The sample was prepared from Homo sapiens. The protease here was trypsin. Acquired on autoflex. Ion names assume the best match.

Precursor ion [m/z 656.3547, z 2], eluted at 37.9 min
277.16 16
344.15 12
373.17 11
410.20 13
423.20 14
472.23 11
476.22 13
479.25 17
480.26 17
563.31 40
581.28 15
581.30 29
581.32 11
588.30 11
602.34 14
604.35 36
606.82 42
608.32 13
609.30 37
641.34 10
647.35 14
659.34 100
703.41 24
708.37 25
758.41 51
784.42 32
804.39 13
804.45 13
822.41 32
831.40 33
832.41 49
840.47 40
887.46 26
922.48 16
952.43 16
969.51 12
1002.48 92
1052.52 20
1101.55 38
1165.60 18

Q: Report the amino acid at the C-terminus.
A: K = lysine.

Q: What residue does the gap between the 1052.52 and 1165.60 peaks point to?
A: Measured gap 113.08 versus residue mass 113.08: a match to leucine or isoleucine (L/I).

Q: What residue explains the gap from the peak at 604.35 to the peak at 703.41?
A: The gap comes to 99.06. The residue that fits is valine (V), residue mass 99.07.

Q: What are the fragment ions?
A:
604.35  y6
703.41  y7 +V
840.47  y8 +H
563.31  y11^2 +GDL
606.82  y12^2 +S
609.30  b6
708.37  b7 +V
822.41  b9 +GG
1052.52  b11 +VM
1165.60  b12 +L
581.30  a6
647.35  p-H2O^2
373.17  internal SGDL
423.20  internal GDLH

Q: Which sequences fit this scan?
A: VSGDLHVGGVMLK, secure

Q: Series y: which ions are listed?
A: y6, y7, y8, y11 and y12.

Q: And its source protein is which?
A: Fermitin family homolog 1 (FERMT1, Q9BQL6), residues 33 to 45.

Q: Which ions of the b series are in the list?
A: b6, b7, b9, b11 and b12.